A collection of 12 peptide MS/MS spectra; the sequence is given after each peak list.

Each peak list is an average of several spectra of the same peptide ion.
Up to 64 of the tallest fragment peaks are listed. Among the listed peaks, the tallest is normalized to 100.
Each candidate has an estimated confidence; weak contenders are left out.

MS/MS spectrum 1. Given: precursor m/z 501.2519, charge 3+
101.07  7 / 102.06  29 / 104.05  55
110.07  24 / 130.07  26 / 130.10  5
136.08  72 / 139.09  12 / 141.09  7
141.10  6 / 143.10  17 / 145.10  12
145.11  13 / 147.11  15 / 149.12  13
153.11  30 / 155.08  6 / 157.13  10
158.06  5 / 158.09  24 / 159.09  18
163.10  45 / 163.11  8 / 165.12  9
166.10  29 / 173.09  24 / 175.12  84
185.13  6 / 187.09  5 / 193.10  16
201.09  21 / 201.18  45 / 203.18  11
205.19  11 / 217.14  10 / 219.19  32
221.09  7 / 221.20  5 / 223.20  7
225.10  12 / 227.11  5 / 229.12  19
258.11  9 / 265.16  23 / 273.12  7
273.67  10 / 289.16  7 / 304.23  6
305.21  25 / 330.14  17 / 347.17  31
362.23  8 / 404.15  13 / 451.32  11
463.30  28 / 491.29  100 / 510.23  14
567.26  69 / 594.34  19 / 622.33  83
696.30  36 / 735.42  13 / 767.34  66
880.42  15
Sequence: [iTRAQ8plex]-WMIAEGYGDR
How sure: 0.99
Alternatives: -
Protein match: Aconitate hydratase B (acnB, P36683)
Matched peaks:
175.12: y1
347.17: y3
510.23: y4
567.26: y5
696.30: y6
767.34: y7
880.42: y8
491.29: b1
622.33: b2
735.42: b3
158.09: y1-NH3
273.12: y2-NH3
330.14: y3-NH3
463.30: a1
594.34: a2
157.13: internal IA-CO
173.09: internal AE-CO
185.13: internal IA
193.10: internal GY-CO
201.09: internal AE
221.09: internal GY
258.11: internal AEG
102.06: imm. E
104.05: imm. M
136.08: imm. Y
159.09: imm. W
305.21: cleaved tag

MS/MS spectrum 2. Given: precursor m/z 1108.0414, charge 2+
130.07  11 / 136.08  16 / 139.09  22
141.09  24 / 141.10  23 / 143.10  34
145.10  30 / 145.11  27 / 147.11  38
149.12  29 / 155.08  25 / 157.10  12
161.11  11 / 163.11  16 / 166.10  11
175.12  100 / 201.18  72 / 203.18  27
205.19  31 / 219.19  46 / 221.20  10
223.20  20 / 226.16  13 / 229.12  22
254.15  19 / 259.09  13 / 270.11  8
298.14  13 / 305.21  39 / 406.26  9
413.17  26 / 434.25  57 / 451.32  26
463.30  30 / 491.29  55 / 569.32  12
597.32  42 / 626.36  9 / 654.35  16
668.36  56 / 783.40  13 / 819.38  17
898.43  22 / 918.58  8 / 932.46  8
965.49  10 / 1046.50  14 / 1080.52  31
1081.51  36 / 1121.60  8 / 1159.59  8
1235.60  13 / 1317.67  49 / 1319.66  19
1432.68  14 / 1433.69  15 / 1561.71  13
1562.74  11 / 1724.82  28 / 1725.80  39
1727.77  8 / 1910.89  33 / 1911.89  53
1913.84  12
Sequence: [iTRAQ8plex]-WYEDGTLNLAANC[Carbamidomethyl]LDR
How sure: 0.99
Alternatives: -
Protein match: Acetyl-coenzyme A synthetase (acs, P27550)
Matched peaks:
175.12: y1
819.38: y7
932.46: y8
1046.50: y9
1159.59: y10
1317.67: y12
1432.68: y13
1561.71: y14
1724.82: y15
491.29: b1
654.35: b2
783.40: b3
898.43: b4
463.30: a1
626.36: a2
136.08: imm. Y
305.21: cleaved tag
1433.69: y13 M+1
1562.74: y14 M+1
1725.80: y15 M+1

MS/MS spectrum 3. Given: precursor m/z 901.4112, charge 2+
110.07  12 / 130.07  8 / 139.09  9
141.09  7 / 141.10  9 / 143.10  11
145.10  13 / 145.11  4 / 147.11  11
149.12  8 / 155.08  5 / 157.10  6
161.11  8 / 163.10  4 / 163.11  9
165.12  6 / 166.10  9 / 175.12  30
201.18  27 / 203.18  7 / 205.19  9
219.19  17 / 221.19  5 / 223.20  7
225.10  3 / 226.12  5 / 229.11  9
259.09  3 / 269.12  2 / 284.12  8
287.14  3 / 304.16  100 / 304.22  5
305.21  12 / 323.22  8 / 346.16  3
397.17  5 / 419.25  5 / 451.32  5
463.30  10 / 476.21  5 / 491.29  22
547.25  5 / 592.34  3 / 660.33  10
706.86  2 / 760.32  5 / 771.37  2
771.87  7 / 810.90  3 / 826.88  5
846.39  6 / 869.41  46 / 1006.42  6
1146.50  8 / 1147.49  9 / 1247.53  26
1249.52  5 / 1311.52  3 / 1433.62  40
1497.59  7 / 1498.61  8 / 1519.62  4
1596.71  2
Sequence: [iTRAQ8plex]-WTGM[Oxidation]C[Carbamidomethyl]GELAGDER
How sure: 0.99
Alternatives: -
Protein match: Phosphoenolpyruvate-protein phosphotransferase (ptsI, P08839)
Matched peaks:
175.12: y1
304.16: y2
476.21: y4
547.25: y5
660.33: y6
846.39: y8
1006.42: y9
1311.52: y12
491.29: b1
592.34: b2
287.14: y2-NH3
771.37: y7-H2O
1247.53: y12-CH4SO
463.30: a1
869.41: prec-CH4SO^2
305.21: cleaved tag

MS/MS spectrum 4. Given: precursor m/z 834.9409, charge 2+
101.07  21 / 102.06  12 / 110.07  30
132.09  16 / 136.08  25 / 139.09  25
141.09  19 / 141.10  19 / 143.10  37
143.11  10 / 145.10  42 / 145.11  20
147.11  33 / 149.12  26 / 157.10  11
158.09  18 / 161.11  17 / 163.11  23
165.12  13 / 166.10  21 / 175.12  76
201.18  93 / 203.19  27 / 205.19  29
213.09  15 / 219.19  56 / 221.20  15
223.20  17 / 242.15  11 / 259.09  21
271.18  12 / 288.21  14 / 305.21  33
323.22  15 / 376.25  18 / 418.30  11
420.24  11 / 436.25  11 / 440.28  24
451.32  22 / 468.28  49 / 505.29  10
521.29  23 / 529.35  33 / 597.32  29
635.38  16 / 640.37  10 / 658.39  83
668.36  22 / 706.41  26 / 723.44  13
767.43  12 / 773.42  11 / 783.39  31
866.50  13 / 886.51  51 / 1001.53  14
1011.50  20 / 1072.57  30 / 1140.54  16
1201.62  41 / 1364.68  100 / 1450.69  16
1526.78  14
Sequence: [iTRAQ8plex]-YEADLDELQIR
How sure: 0.99
Alternatives: -
Protein match: Chromosome partition protein MukB (mukB, P22523)
Matched peaks:
175.12: y1
288.21: y2
529.35: y4
658.39: y5
773.42: y6
886.51: y7
1001.53: y8
1072.57: y9
1201.62: y10
468.28: b1
597.32: b2
668.36: b3
783.39: b4
1011.50: b6
1140.54: b7
158.09: y1-NH3
271.18: y2-NH3
440.28: a1
640.37: a3
242.15: internal LQ
101.07: imm. Q
102.06: imm. E
136.08: imm. Y
305.21: cleaved tag

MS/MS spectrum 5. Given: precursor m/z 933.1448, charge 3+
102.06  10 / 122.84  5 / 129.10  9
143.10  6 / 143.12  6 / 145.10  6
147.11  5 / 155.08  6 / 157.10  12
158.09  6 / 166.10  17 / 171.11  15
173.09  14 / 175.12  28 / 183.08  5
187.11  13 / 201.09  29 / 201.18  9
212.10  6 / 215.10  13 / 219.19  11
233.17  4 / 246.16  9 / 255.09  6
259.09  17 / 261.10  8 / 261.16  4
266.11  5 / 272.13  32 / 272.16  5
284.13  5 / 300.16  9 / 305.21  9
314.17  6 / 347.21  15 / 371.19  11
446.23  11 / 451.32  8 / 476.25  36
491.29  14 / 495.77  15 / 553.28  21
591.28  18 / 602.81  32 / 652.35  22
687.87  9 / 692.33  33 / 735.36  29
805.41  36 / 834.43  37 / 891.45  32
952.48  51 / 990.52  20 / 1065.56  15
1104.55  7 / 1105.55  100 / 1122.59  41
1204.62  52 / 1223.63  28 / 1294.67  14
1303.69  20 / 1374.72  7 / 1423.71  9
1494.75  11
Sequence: [iTRAQ8plex]-WDEVGVDVVAEATGLFLTDETAR
How sure: 0.99
Alternatives: -
Protein match: Glyceraldehyde-3-phosphate dehydrogenase A (gapA, P0A9B2)
Matched peaks:
175.12: y1
246.16: y2
347.21: y3
476.25: y4
591.28: y5
692.33: y6
805.41: y7
952.48: y8
1065.56: y9
1122.59: y10
1223.63: y11
1294.67: y12
1423.71: y13
1494.75: y14
491.29: b1
735.36: b3
834.43: b4
891.45: b5
990.52: b6
1105.55: b7
1204.62: b8
1303.69: b9
1374.72: b10
158.09: y1-NH3
553.28: y10-NH3^2
129.10: internal VG-CO
143.12: internal VA-CO
145.10: internal AT-CO
155.08: internal AT-H2O
157.10: internal VG
171.11: internal VA
173.09: internal AT
183.08: internal AE-H2O
187.11: internal VD-CO
201.09: internal AE
215.10: internal VD
233.17: internal LF-CO
261.16: internal LF
272.13: internal GVD
272.16: internal TGL
300.16: internal VAE
314.17: internal VDV
371.19: internal VGVD
102.06: imm. E
305.21: cleaved tag

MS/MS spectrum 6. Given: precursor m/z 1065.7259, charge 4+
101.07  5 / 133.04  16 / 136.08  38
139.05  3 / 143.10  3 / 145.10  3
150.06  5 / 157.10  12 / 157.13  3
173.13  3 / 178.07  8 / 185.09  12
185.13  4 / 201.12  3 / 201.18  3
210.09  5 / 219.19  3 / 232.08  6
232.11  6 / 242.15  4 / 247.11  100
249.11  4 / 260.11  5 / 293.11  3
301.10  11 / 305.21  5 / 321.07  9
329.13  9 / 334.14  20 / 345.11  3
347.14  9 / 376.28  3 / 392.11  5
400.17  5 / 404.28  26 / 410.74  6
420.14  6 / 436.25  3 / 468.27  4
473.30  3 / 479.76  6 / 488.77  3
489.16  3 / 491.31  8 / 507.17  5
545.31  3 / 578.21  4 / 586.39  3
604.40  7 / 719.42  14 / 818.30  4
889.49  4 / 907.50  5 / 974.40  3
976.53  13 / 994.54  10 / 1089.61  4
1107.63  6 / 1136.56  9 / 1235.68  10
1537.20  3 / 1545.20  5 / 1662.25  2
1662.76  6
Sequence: [iTRAQ8plex]-VSIDTSSLQYENDDLMRPDFNNDDYAIAC[Carbamidomethyl]C[Carbamidomethyl]VSPM
How sure: 0.90
Alternatives: -
Protein match: Formate acetyltransferase 1 (pflB, P09373)
Matched peaks:
150.06: y1
247.11: y2
334.14: y3
404.28: b1
491.31: b2
604.40: b3
719.42: b4
907.50: b6
994.54: b7
1107.63: b8
1235.68: b9
1136.56: b17^2
1545.20: b24^2
1662.25: b26^2
473.30: b2-H2O
586.39: b3-H2O
889.49: b6-H2O
976.53: b7-H2O
1089.61: b8-H2O
376.28: a1
157.10: internal SP-CO
157.13: internal AI-CO
173.13: internal SI-CO
185.09: internal SP
185.13: internal AI
201.12: internal SI
232.08: internal AC[Carbamidomethyl]
232.11: internal C[Carbamidomethyl]V-CO
242.15: internal LQ
260.11: internal C[Carbamidomethyl]V
293.11: internal YE
321.07: internal C[Carbamidomethyl]C[Carbamidomethyl]
329.13: internal C[Carbamidomethyl]VS-H2O
345.11: internal NDD
347.14: internal C[Carbamidomethyl]VS
392.11: internal AC[Carbamidomethyl]C[Carbamidomethyl]
420.14: internal C[Carbamidomethyl]C[Carbamidomethyl]V
507.17: internal C[Carbamidomethyl]C[Carbamidomethyl]VS
101.07: imm. Q
133.04: imm. C(cam)
136.08: imm. Y
305.21: cleaved tag
1662.76: b26^2 M+1

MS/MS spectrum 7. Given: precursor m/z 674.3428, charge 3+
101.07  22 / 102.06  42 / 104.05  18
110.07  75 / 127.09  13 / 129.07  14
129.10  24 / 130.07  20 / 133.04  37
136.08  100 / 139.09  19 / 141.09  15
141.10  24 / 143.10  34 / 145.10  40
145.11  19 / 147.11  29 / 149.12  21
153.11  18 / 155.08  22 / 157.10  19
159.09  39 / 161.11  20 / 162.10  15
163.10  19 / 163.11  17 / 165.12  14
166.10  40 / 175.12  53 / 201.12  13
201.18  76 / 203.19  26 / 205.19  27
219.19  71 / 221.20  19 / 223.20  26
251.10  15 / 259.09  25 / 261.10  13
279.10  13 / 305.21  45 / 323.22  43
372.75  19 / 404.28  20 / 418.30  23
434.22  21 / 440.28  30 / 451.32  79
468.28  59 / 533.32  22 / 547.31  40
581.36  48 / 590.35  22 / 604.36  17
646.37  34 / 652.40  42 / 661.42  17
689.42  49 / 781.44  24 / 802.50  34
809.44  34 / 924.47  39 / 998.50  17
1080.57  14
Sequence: [iTRAQ8plex]-YLAEC[Carbamidomethyl]GVDYVLC[Carbamidomethyl]VR
How sure: 0.99
Alternatives: -
Protein match: Bifunctional riboflavin kinase/FMN adenylyltransferase (ribF, P0AG40)
Matched peaks:
175.12: y1
434.22: y3
547.31: y4
646.37: y5
809.44: y6
924.47: y7
1080.57: y9
468.28: b1
581.36: b2
652.40: b3
781.44: b4
998.50: b6
440.28: a1
102.06: imm. E
133.04: imm. C(cam)
136.08: imm. Y
305.21: cleaved tag

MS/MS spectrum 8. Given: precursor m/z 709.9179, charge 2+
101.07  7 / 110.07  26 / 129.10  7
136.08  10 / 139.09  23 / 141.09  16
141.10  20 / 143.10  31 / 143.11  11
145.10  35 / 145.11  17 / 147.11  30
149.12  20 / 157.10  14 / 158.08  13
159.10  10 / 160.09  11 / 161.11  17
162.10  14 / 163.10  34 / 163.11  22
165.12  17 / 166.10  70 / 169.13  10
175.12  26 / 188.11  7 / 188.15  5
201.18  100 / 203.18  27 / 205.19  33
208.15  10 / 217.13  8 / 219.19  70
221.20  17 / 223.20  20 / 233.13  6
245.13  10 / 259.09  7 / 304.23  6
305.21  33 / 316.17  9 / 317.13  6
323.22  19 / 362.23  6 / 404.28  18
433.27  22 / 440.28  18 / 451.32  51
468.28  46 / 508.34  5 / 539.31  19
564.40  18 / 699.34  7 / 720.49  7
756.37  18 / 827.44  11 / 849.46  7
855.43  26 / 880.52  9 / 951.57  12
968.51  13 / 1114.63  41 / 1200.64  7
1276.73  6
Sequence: [iTRAQ8plex]-YAC[Carbamidomethyl]GVIK[iTRAQ8plex]
How sure: 0.99
Alternatives: -
Protein match: Superoxide dismutase [Cu-Zn] (sodC, P0AGD1)
Matched peaks:
451.32: y1
564.40: y2
720.49: y4
880.52: y5
951.57: y6
468.28: b1
539.31: b2
699.34: b3
756.37: b4
855.43: b5
968.51: b6
440.28: a1
827.44: a5
317.13: internal C[Carbamidomethyl]GV
136.08: imm. Y
305.21: cleaved tag

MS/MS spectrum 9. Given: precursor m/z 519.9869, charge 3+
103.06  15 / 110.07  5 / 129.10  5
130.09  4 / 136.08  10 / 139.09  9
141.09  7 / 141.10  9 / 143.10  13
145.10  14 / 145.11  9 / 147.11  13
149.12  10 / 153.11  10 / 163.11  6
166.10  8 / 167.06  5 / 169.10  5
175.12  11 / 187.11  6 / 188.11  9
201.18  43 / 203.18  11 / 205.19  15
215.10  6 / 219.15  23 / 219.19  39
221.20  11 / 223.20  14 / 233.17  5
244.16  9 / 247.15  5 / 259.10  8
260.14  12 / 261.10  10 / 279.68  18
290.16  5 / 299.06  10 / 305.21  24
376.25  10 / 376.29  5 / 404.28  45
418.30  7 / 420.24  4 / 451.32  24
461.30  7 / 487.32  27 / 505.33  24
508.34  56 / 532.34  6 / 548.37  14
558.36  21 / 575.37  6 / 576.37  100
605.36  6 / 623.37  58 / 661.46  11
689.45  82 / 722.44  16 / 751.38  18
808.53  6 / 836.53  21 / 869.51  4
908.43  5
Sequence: [iTRAQ8plex]-VTALFVDGK[iTRAQ8plex]
How sure: 0.99
Alternatives: -
Protein match: Alanine--tRNA ligase (alaS, P00957)
Matched peaks:
451.32: y1
508.34: y2
623.37: y3
722.44: y4
869.51: y5
404.28: b1
505.33: b2
576.37: b3
689.45: b4
836.53: b5
605.36: y3-H2O
487.32: b2-H2O
558.36: b3-H2O
376.29: a1
548.37: a3
661.46: a4
808.53: a5
187.11: internal VD-CO
215.10: internal VD
219.15: internal FV-CO
247.15: internal FV
305.21: cleaved tag

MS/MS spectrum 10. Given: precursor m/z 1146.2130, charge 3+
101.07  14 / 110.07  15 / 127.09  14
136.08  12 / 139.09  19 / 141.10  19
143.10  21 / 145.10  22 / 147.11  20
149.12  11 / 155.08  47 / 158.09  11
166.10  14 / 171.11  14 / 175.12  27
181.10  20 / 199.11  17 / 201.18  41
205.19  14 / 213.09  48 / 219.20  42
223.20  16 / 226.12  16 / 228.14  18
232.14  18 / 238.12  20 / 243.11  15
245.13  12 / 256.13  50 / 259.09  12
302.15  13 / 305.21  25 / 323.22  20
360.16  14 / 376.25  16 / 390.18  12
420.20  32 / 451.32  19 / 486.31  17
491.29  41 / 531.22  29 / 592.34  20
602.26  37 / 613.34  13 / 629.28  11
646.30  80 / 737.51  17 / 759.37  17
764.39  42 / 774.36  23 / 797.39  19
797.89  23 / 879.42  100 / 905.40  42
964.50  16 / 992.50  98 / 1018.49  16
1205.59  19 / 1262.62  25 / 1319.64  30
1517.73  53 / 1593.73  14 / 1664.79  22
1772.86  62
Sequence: [iTRAQ8plex]-WTGN[Deamidated]DIPDFGNAAPGTPTGPFIMQPEGMGR
How sure: 0.99
Alternatives: -
Protein match: Formate dehydrogenase, nitrate-inducible, major subunit (fdnG, P24183)
Matched peaks:
175.12: y1
232.14: y2
420.20: y4
646.30: y6
774.36: y7
905.40: y8
1018.49: y9
1262.62: y11
1319.64: y12
1517.73: y14
759.37: y14^2
1772.86: y17
491.29: b1
592.34: b2
764.39: b4
879.42: b5
992.50: b6
1664.79: b13
158.09: y1-NH3
629.28: y6-NH3
964.50: a6
127.09: internal PG-CO
155.08: internal PG
171.11: internal TP-CO
181.10: internal TP-H2O
199.11: internal TP
213.09: internal PD
226.12: internal QP
238.12: internal PGT-H2O
243.11: internal GNA
245.13: internal PF
256.13: internal PGT
302.15: internal GPF
360.16: internal PDF
390.18: internal FGNA
531.22: internal PDFGN
602.26: internal PDFGNA
613.34: internal PTGPFI
101.07: imm. Q
305.21: cleaved tag

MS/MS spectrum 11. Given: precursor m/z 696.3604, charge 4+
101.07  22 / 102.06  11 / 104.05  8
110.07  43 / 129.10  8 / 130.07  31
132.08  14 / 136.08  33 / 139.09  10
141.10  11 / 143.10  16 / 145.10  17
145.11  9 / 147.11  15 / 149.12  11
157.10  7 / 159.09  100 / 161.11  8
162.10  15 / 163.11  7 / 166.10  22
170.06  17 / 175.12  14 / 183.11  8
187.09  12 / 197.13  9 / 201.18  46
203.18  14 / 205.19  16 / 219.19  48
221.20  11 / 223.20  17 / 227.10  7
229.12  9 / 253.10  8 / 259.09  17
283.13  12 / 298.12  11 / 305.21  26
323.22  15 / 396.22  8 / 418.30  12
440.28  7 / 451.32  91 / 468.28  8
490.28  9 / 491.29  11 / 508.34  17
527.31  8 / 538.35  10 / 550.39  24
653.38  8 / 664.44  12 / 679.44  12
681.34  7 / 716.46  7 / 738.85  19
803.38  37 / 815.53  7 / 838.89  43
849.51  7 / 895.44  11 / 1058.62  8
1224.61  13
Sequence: [iTRAQ8plex]-WGFSGWAQHDEAIWQEVK[iTRAQ8plex]
How sure: 0.99
Alternatives: -
Protein match: Ribosomal RNA large subunit methyltransferase K/L (rlmL, P75864)
Matched peaks:
451.32: y1
550.39: y2
491.29: b1
1224.61: b8
681.34: b9^2
738.85: b10^2
803.38: b11^2
838.89: b12^2
895.44: b13^2
101.07: imm. Q
102.06: imm. E
110.07: imm. H
159.09: imm. W
305.21: cleaved tag

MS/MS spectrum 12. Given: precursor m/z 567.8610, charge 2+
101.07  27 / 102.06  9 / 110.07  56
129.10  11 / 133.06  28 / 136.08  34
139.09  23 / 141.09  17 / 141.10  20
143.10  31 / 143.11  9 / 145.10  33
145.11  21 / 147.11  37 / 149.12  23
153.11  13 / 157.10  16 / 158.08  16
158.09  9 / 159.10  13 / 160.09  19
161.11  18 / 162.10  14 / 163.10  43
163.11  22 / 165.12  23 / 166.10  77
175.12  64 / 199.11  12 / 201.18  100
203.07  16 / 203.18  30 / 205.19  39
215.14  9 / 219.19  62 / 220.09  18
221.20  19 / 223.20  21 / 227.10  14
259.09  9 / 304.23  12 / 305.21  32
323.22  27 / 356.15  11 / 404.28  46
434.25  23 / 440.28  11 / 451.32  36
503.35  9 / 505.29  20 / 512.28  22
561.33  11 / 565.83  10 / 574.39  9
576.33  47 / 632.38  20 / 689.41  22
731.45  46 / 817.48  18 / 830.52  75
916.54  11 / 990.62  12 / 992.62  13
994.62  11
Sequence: [iTRAQ8plex]-VVATATLR
How sure: 0.90
Alternatives: -
Protein match: Guanosine-5'-triphosphate,3'-diphosphate pyrophosphatase (gppA, P25552)
Matched peaks:
175.12: y1
561.33: y5
632.38: y6
731.45: y7
404.28: b1
503.35: b2
574.39: b3
158.09: y1-NH3
305.21: cleaved tag

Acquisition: The sample originates from Escherichia coli. The experiment used HCD for fragmentation.